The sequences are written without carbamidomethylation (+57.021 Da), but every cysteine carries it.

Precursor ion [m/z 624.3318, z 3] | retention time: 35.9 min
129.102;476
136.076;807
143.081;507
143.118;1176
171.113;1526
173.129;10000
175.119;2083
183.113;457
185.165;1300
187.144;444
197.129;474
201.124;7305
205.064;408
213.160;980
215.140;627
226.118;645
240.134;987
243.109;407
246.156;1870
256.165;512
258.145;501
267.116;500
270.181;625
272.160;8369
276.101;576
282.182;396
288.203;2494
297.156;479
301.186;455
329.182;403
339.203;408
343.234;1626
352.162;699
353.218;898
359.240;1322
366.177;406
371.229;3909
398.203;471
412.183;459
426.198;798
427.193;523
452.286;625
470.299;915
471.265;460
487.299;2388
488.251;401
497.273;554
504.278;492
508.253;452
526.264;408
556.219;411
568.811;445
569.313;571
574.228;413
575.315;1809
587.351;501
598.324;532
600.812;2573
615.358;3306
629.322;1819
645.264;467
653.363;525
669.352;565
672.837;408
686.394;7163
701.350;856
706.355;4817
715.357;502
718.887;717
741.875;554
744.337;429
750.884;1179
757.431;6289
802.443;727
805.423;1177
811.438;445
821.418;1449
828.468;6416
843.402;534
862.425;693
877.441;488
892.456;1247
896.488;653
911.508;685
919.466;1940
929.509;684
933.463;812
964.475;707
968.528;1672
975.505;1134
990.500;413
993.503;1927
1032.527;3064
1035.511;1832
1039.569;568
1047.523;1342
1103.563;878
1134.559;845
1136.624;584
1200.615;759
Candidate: TVAVVGSGPAGM(+15.99)AAAQQLAR
Reliability: 0.99
PTMs: oxidation on M12
Chemical formula: C78H135N25O26S
Precursor mass error: +0.3 ppm
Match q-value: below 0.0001
From protein: Glutamate synthase [NADPH] small chain (gltD, Q0K673)
Location: 145-164
Taxon: Cupriavidus necator
Order not fixed by the main ion series: T1-V2
Fragment matches:
143.12 VA-CO internal
171.11 VA internal
173.13 a2
175.12 y1
183.11 b2-H2O
201.12 b2
205.06 GM(+15.99) internal
226.12 GPA internal
246.16 y2
270.18 VAV internal
272.16 b3
276.10 AGM(+15.99) internal
343.23 a4
353.22 b4-H2O
359.24 y3
371.23 b4
452.29 b5-H2O
470.30 b5
487.30 y4
488.25 y9(2+)
508.25 y10-NH3(2+)
568.81 y12-CH4SO(2+)
569.31 y12-CH4SO(2+)+i
600.81 y12(2+)
615.36 y5
629.32 y13(2+)
653.36 b8-H2O
669.35 y15-CH4SO(2+)
672.84 y14(2+)
686.39 y6
701.35 y15(2+)
718.89 y16-CH4SO(2+)
741.88 y16-H2O(2+)
750.88 y16(2+)
757.43 y7
811.44 y8-NH3
828.47 y8
896.49 b11
911.51 y9-CH4SO
968.53 y10-CH4SO
975.51 y9
1032.53 y10
1039.57 y11-CH4SO
1103.56 y11
1136.62 y12-CH4SO
1200.62 y12
Looks chimeric with: AAITASM(+15.99)VAELR (2+), giving b2 143.08, b3 256.17, y2 288.20, y5 587.35, y7 821.42, y8 892.46, y9 993.50

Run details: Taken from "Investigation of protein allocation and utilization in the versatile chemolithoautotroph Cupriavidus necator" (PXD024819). Sample: Cupriavidus necator H16. Experimental condition: strain: H16 (DSM 428); genome: GCA_000009285.2; material: whole cells; setting: chemostat steady state; medium: minimal medium, ammonium limitation (fructose carbon source); dilution rate: 0.20 per hour. The proteins underwent trypsin digestion. The fragmentation method was HCD, and the measurements were made on Q Exactive HF.